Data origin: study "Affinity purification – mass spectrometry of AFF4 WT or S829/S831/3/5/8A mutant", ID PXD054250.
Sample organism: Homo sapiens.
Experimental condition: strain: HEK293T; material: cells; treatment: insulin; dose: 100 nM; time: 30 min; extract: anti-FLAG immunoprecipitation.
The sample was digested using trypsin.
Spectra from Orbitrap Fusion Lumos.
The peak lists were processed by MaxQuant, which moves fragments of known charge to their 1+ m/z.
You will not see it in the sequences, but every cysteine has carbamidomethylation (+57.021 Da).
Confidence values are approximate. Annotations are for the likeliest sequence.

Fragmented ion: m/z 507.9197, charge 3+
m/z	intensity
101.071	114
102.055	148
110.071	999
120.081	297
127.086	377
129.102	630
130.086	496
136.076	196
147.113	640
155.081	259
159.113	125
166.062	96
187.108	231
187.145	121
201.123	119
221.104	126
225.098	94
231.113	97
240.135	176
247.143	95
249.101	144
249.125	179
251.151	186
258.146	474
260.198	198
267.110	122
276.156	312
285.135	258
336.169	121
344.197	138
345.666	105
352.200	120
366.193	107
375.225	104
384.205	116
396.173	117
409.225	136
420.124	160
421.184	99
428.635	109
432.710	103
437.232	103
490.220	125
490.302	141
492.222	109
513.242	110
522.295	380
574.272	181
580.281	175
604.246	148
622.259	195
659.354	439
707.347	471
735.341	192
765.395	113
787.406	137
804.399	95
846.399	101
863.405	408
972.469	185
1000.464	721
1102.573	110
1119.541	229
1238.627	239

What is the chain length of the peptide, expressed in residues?
13 amino acid residues.

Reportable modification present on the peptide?
No, nothing to report.

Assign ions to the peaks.
110.071 (imm(H)); 1000.464 (b9); 147.113 (y1); 129.102 (y1-H2O); 130.086 (y1-NH3); 258.146 (y2-H2O); 707.347 (a7); 659.354 (y5); 863.405 (b8); 522.295 (y4); 127.086 (a2); 276.156 (y2); 120.081 (imm(F)); 155.081 (b2); 285.135 (internal-HF); 1238.627 (y10); 622.259 (b6); 735.341 (b7); 972.469 (a9); 574.272 (b10(2+)); 604.246 (b6-H2O); 102.055 (imm(E)); 249.101 (internal-EH-H2O); 787.406 (y6); 267.110 (internal-EH); 384.205 (internal-HFV); 101.071 (imm(Q)); 492.222 (b9-NH3(2+)); 375.225 (y3); 421.184 (b4); 247.143 (internal-FV); 225.098 (internal-HS)

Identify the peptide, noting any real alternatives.
GPEHSNIQHFVEK
Match confidence: 99%
Other candidates: -

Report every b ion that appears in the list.
b2, b4, b6, b7, b8, b9 and b10.

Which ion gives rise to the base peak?
The annotation at m/z 110.071 is imm(H), which stands for the immonium ion of histidine.